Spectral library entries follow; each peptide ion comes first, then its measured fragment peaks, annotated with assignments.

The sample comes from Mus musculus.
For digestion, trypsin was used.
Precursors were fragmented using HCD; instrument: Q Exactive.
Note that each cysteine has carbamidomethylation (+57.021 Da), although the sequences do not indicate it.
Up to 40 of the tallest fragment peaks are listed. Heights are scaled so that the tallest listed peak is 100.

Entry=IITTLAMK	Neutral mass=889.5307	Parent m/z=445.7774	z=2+
#m/z  Height  ion
70.066  19
72.081  16
74.060  5  imm T
84.045  6
84.081  14  imm K-NH3
86.097  100  imm L/I
87.056  5
91.058  9
102.055  6
104.053  12  imm M
110.072  5
120.081  27
129.103  13  y1-H2O
130.087  6  y1-NH3
136.076  8
143.118  4
147.113  14  y1
159.092  3
167.056  7
169.134  10
173.129  3
175.119  8
187.108  6
199.181  22  a2
203.118  17
217.138  8
227.175  4  b2
251.122  11
260.197  4
278.154  4  y2
287.163  7
359.029  24
450.246  4
476.266  5
573.319  8
613.311  14
652.308  4
664.372  12  y6
744.351  4
777.460  3  y7
How sure: 98%

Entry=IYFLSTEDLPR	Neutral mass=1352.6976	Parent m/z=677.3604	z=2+
#m/z  Height  ion
110.071  7
120.081  36  imm F
129.102  6
136.076  68  imm Y
147.112  4
175.119  9  y1
183.149  5
185.164  11
233.165  20  int(FL-CO)
244.166  5
249.160  100  a2
251.102  5
255.145  9  y2-NH3
261.160  10  int(FL)
272.172  20  y2
277.154  78  b2
283.144  11  int(YF-CO)
311.138  13  int(YF)
332.055  4
365.716  5
379.202  5
385.256  24  y3
424.223  30  b3
431.124  6
500.284  9  y4
596.352  8
629.328  8  y5
633.372  5
730.370  17  y6
770.890  5
781.382  5
808.506  9
817.404  76  y7
874.441  6
907.556  4
930.488  43  y8
1059.529  4
1077.557  63  y9
1240.627  7  y10
1241.630  7  y10 M+1
How sure: 99%

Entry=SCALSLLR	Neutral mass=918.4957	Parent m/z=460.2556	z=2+
#m/z  Height  ion
70.066  42
72.081  14
74.060  4
84.045  5
84.081  13
86.097  100  imm L/I
87.056  4
89.060  6
102.055  5
104.053  3
105.066  8
110.072  18
120.081  20
129.103  13
130.087  4
133.043  4  imm C(cam)
133.086  5
136.076  8
147.113  7
169.097  3
173.129  4
175.119  9  y1
183.113  4
201.124  3
212.103  3
228.098  4
246.157  3
248.071  3  b2
292.140  6
405.224  4
421.257  3
488.319  3  y4
505.277  4
527.280  5
575.807  6
601.401  3  y5
633.338  5
649.352  3
672.444  7  y6
861.447  3
How sure: 98%